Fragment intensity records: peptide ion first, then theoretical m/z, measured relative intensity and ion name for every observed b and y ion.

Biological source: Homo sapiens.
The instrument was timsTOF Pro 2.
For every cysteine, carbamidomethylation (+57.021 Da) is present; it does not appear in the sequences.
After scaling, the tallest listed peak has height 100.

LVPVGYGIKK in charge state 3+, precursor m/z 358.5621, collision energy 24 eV
275.21 71 = y2+
431.26 56 = y8++
445.31 83 = y4+
608.38 81 = y5+
665.40 75 = y6+
764.47 100 = y7+

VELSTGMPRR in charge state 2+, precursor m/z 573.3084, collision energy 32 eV
229.12 43 = b2+
342.20 11 = b3+
428.27 57 = y3+
587.30 16 = b6+
616.33 17 = y5+
717.38 11 = y6+
804.41 70 = y7+
917.50 100 = y8+

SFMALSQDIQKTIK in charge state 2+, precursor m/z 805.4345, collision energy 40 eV
235.11 39 = b2+
366.15 47 = b3+
437.19 75 = b4+
489.34 10 = y4+
617.40 41 = y5+
637.30 8 = b6+
730.48 41 = y6+
845.51 33 = y7+
880.39 8 = b8+
973.57 24 = y8+
1060.60 100 = y9+
1173.68 20 = y10+
1244.72 17 = y11+
1249.62 27 = b11+
1375.76 33 = y12+

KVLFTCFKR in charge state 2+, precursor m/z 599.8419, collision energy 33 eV
341.25 50 = b3+
450.28 48 = y3+
488.32 30 = b4+
610.31 49 = y4+
711.36 66 = y5+
858.43 11 = y6+
896.47 12 = b7+
971.51 100 = y7+
1070.58 58 = y8+

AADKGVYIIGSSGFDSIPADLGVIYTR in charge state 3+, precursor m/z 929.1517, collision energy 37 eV
276.17 6 = y2+
276.66 29 = y4++
439.23 26 = y3+
466.27 26 = b9++
494.78 28 = b10++
538.29 26 = b11++
542.29 47 = b6+
552.31 30 = y4+
552.81 100 = y10++
609.35 14 = y11++
610.32 26 = b13++
651.38 13 = y5+
683.85 19 = b14++
705.36 43 = b7+
708.40 32 = y6+
710.38 36 = y13++
741.37 13 = b15++
783.91 8 = y14++
784.88 59 = b16++
818.44 27 = b8+
821.49 6 = y7+
841.43 22 = b17++
855.94 45 = y16++
927.97 5 = y18++
931.52 23 = b9+
936.51 28 = y8+
984.51 34 = y19++
988.55 19 = b10+
1007.55 12 = y9+
1039.53 6 = b21++
1075.58 26 = b11+
1104.60 89 = y10+
1122.58 13 = y21++
1162.61 13 = b12+
1172.12 14 = y22++
1200.63 14 = y23++
1217.69 11 = y11+
1219.63 5 = b13+
1304.72 14 = y12+
1322.19 12 = y25++
1366.70 28 = b14+
1419.75 19 = y13+
1481.73 5 = b15+
1566.82 15 = y14+
1568.76 5 = b16+
1681.84 5 = b17+